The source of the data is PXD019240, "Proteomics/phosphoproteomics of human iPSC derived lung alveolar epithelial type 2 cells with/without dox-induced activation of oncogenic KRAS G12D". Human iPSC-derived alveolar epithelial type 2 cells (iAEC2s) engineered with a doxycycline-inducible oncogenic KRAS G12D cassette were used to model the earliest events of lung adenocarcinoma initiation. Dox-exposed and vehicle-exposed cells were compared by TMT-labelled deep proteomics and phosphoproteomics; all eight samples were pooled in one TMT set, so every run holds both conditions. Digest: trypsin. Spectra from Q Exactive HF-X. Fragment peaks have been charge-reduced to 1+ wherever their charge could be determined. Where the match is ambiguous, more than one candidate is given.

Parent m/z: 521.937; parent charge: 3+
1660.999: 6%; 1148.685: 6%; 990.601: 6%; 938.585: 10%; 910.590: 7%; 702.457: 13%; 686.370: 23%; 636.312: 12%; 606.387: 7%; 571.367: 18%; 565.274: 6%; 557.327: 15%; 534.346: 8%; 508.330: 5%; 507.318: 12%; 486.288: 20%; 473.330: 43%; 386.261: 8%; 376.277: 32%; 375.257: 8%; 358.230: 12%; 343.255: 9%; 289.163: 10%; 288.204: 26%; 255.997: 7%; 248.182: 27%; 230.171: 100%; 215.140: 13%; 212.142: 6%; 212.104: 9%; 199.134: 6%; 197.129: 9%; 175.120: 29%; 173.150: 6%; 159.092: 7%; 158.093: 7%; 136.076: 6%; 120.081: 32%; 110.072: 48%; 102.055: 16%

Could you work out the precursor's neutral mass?
M = (m/z − 1.00728) × 3 = 1562.789 Da.

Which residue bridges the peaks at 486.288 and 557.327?
The observed gap, 71.039, agrees with the residue mass of alanine (A), 71.037.

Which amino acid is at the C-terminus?
Arginine (R)

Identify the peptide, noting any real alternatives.
[TMT6plex]-QQAELEAFENR
Confidence: 99%

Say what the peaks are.
102.06 immonium E
120.08 immonium F
158.09 y1-NH3
175.12 y1
230.17 whole tag
289.16 y2
358.23 b1
486.29 b2
557.33 b3
565.27 y4
636.31 y5
686.37 b4